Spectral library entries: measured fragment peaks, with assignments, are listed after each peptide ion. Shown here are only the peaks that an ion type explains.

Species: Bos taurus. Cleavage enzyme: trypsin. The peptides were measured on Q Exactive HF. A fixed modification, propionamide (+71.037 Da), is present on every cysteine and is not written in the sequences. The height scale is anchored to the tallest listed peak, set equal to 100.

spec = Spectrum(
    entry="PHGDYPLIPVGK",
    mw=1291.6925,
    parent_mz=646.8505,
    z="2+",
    mass_to_charge=[110.072,129.102,130.087,136.076,147.113,157.097,169.133,183.149,186.124,187.108,195.089,197.128,204.134,207.124,211.145,235.119,254.149,292.140,303.204,310.116,334.146,382.246,389.159,400.255,407.164,447.232,513.344,542.239,552.223,570.230,598.327,637.848,723.478,752.372,780.366,865.452,893.449,1058.585],
    RelativeIntensity=[16.6,21.7,8.6,10.3,13.2,2.3,8.4,2.8,7.9,2.4,1.7,6.2,40.5,10.3,4.7,49.7,6.7,1.7,5.6,3.0,2.9,7.6,3.5,100.0,6.2,1.7,4.3,4.4,2.0,13.2,25.4,5.9,7.1,2.3,13.0,8.2,21.4,10.8],
    annotation=["immonium H","y1-18","y1-17","immonium Y","y1","int VG","int PV-28","int PL-28","y2-18","y2-17","int HG","int PV","y2","a2","int PL","b2","int PVG","b3","y3","int HGD","b6^2+","y4-18","b4-18","y4","b4","b8^2+","y5","a5","b5-18","b5","y11^2+","precursor-18^2+","y7","a7","b7","a8","b8","y10"]
)
Probability: 0.99